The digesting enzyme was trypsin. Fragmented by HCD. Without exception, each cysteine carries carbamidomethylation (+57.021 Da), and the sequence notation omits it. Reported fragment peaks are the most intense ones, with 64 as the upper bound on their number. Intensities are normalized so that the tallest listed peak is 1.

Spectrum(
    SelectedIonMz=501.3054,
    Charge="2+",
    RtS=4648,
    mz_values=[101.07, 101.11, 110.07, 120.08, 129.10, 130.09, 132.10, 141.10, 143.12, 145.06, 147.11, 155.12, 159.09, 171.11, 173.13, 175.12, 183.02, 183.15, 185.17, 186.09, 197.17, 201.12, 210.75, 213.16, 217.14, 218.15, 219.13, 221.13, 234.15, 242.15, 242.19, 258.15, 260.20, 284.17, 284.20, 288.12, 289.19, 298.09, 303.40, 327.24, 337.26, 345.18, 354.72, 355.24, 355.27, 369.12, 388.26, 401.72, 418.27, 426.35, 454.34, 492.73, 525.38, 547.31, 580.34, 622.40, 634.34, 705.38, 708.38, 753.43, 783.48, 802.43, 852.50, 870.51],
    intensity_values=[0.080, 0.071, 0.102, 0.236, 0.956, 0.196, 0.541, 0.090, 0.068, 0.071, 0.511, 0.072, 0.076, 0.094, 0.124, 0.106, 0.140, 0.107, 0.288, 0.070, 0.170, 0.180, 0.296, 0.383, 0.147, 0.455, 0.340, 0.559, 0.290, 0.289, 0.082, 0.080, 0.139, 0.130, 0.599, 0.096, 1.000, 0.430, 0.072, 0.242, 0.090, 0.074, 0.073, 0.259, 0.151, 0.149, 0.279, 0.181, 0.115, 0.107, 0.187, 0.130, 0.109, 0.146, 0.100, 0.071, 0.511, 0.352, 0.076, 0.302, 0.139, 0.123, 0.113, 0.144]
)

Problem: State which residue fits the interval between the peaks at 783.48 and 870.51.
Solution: The step is 87.03; serine (S) has residue mass 87.03 and matches it.

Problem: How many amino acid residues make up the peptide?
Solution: A total of 10 residues.

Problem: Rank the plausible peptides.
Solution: {"KIIVANSGSL": "99%"}

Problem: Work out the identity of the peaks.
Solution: a1 (101.11); y1 (132.10); y2-H2O (201.12); y2 (219.13); b2 (242.19); y3-H2O (258.15); b3-H2O (337.26); y4-H2O (345.18); b7-H2O 2+ (354.72); b3 (355.27); a4 (426.35); b4 (454.34); b5 (525.38); b6-NH3 (622.40); b8 (783.48); b9-H2O (852.50); b9 (870.51)